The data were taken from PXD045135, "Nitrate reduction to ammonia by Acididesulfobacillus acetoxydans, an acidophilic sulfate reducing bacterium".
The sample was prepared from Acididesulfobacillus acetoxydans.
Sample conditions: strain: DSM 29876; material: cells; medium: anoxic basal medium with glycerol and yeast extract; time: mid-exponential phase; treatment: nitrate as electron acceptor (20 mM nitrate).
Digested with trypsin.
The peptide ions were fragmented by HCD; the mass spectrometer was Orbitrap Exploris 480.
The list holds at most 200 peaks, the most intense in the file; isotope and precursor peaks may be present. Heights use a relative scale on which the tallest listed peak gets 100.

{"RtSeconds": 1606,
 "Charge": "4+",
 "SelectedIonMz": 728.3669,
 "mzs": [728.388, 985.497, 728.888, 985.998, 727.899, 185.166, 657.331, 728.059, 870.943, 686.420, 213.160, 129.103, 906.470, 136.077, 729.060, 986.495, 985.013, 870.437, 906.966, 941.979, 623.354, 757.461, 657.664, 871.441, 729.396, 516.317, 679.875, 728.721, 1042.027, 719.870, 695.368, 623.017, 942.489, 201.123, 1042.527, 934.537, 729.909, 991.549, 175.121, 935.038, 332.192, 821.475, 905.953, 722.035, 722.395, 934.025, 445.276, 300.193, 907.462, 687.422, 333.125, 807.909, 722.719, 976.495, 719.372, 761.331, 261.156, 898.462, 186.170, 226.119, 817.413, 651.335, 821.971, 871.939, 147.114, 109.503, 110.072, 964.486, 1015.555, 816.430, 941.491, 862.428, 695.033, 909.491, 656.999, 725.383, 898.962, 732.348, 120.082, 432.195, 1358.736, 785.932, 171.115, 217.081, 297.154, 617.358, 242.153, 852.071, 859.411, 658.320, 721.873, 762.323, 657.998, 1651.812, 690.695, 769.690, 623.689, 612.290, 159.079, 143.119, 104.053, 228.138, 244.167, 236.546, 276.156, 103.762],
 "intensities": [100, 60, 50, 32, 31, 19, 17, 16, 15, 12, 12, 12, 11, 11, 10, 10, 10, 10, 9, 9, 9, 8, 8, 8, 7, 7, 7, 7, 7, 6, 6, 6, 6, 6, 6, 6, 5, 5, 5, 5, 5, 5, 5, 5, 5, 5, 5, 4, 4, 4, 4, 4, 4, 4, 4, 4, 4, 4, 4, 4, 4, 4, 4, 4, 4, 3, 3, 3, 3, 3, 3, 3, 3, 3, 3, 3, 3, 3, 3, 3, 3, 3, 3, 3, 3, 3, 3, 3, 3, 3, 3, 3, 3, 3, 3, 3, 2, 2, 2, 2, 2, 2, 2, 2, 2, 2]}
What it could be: {"MSNVSNQLSSGYKINSAADDAAGLAIANK": "90%"}
Formula: C121H200N36O45S; Precursor error: +6.7 ppm; Bond coverage: 10 of 28; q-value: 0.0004; Protein match: Flagellin (DEACI_2053, A0A8S0Y4S5); Position in protein: 25-53; Species: Acididesulfobacillus acetoxydans; Order not shown by the fragments: M1-N3, S5-Q7, L8-A21, G23-L24
Matched peaks: 104.053: imm(M) | 129.103: y1-H2O+ | 136.077: imm(Y) | 147.114: y1+ | 261.156: y2+ | 332.192: y3+ | 333.125: b3+ | 432.195: b4+ | 445.276: y4+ | 516.317: y5+ | 686.420: y7+ | 687.422: y7+ isotope | 757.461: y8+ | 761.331: b7+